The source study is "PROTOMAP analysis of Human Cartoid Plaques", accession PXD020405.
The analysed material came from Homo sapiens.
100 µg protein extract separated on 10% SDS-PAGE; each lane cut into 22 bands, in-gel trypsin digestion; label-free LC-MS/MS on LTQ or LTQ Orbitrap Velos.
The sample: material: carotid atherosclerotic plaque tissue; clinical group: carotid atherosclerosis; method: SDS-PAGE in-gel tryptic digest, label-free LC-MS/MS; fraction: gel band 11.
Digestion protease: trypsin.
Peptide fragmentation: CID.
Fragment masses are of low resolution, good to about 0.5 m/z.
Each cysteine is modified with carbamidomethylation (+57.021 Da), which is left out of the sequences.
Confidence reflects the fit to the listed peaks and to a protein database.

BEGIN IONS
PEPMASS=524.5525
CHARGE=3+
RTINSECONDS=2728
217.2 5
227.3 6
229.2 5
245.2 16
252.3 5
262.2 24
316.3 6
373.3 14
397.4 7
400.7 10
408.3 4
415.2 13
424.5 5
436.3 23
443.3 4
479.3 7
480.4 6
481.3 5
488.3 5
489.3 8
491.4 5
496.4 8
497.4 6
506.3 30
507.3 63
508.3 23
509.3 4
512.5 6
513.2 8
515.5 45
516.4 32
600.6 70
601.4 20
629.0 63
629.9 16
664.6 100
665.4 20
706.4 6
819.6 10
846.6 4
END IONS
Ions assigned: 262.2 [y2 +SR] | 600.6 [y10²⁺] | 400.7 [y10³⁺] | 629.0 [y11²⁺ +G] | 664.6 [y12²⁺ +A] | 245.2 [b2 +DE] | 316.3 [b3 +A] | 373.3 [b4 +G] | 507.3 [y8-H2O²⁺] | 217.2 [a2]
Likeliest peptide: DEAGPAPPCM(ox)MHSR, toss-up, 60%; DEAGPAPPCMM(ox)HSR, long shot, 25%
Source protein: Tubulointerstitial nephritis antigen-like (TINAGL1, Q9GZM7)
Location: 301-314
Organism: Homo sapiens